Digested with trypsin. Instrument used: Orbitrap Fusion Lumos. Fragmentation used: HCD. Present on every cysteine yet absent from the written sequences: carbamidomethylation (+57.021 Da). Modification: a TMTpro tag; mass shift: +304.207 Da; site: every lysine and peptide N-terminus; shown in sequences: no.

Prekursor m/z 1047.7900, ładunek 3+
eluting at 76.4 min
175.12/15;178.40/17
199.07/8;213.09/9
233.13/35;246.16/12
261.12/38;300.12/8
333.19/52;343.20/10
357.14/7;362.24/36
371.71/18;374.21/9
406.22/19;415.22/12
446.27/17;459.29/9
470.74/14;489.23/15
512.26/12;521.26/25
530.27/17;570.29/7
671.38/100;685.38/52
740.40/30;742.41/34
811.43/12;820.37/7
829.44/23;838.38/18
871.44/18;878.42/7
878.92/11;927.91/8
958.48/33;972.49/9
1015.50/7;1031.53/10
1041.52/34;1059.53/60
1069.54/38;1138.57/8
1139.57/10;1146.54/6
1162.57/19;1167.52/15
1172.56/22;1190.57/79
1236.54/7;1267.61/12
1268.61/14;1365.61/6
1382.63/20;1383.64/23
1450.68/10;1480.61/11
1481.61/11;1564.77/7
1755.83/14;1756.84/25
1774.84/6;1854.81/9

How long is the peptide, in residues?
25 residues in total.

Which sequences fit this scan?
GPPEGSETMPYIDES(+79.97)PTMS(+79.97)PQLSAR
Reliability: confident, 99%

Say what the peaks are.
175.12 -> y1, 246.16 -> y2, 333.19 -> y3, 446.27 -> y4, 671.38 -> y6, 838.38 -> y7, 1167.52 -> y10, 362.24 -> b1, 459.29 -> b2, 685.38 -> b4, 742.41 -> b5, 829.44 -> b6, 958.48 -> b7, 1059.53 -> b8, 1190.57 -> b9, 1450.68 -> b11, 740.40 -> y7-H3PO4, 820.37 -> y7-H2O, 871.44 -> y8-H3PO4, 972.49 -> y9-H3PO4, 1069.54 -> y10-H3PO4, 1236.54 -> y11-H3PO4, 1480.61 -> y13-H3PO4, 811.43 -> b6-H2O, 1041.52 -> b8-H2O, 1172.56 -> b9-H2O, 1031.53 -> a8, 1162.57 -> a9, 233.13 -> internal-PY-CO, 261.12 -> internal-PY, 374.21 -> internal-PYI, 489.23 -> internal-PYID, 1481.61 -> y13-H3PO4 M+1

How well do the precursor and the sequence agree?
The calculated m/z is 1047.7888, so the error is +1.2 ppm.

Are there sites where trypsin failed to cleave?
It has none.

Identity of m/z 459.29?
m/z 459.29 is labelled b2, which refers to the first 2 residues (GP), charge 1+.